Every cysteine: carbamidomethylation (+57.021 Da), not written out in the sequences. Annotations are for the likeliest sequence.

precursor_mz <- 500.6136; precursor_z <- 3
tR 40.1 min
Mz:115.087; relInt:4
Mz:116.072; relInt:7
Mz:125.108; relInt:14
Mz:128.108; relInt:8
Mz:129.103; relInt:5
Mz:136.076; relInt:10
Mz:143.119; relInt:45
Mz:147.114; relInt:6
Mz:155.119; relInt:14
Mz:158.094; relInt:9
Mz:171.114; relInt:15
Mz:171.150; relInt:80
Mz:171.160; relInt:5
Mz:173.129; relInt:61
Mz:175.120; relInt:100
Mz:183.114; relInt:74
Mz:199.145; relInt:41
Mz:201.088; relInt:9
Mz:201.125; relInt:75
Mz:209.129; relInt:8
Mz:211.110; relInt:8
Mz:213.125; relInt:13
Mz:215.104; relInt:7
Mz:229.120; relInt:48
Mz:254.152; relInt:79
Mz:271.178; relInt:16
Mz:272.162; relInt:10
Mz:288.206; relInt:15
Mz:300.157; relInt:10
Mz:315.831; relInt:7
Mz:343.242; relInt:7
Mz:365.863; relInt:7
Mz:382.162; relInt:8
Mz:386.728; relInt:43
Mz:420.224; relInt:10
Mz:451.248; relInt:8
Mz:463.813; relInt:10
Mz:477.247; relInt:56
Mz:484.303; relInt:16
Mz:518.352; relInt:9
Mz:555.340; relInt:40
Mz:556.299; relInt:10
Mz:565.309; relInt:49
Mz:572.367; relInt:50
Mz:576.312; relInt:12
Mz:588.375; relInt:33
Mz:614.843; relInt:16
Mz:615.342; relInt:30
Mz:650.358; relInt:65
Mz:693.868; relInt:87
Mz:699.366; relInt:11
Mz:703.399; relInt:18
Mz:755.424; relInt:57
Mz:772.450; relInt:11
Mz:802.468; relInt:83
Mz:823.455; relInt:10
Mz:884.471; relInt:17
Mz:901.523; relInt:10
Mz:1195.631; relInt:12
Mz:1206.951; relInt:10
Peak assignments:
y_1 175.120
y_13++ 693.868
b_3-H2O 254.152
b_2 201.125
b_2-H2O 183.114
y_12++ 650.358
a_2 173.129
y_7-NH3 755.424
y_5 572.367
y_10++ 565.309
internal VE 229.120
internal AV-CO 143.119
y_7++ 386.728
y_5-NH3 555.340
y_8-NH3 884.471
y_2-NH3 271.178
y_4-NH3 484.303
y_11++ 614.843
y_2 288.206
internal AV 171.114
y_7 772.450
b_3 272.162
internal AVE 300.157
y_10-H2O++ 556.299
internal EA 201.088
y_1-NH3 158.094
y_8++ 451.248
internal VE-H2O 211.110
Rank 1: LSAVEVEAEAGRLR (confident)
Chemical formula: C63H110N20O22; Cleavages seen: 9 of 13; Protein match: Tubulin epsilon and delta complex protein 2 (TEDC2, Q7L2K0); Protein positions: 258-271; Organism: Homo sapiens; Measured neutral mass: 1498.819 Da

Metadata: The sample analysed here came from Homo sapiens. The protein sample was treated with trypsin for digestion. Fragmentation: HCD.